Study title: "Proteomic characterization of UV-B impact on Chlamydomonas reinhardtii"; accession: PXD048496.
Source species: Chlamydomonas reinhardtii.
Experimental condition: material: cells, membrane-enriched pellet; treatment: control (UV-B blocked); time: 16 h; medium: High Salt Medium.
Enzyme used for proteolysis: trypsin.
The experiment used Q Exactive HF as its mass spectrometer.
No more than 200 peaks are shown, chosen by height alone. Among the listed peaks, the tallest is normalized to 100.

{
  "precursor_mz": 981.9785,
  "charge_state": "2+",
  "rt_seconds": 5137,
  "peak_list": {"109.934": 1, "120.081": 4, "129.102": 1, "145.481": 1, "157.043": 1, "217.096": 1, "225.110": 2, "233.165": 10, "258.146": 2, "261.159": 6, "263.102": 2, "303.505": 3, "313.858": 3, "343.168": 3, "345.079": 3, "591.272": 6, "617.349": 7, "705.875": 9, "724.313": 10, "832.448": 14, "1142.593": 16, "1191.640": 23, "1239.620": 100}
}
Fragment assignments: 617.349 y5, 832.448 y7, 1142.593 y9, 1239.620 y10, 261.159 b2, 129.102 y1-18, 258.146 y2-18, 233.165 a2, 263.102 int. FD, 120.081 imm F
Putative peptide: FLFDSNPYFTNEVLEK 90%
Modifications: none
Chemical formula: C93H131N19O28
Error: +0.7 ppm
Order not shown by the fragments: F1-L2, F3-N6, Y8-F9, T10-N11, E12-K16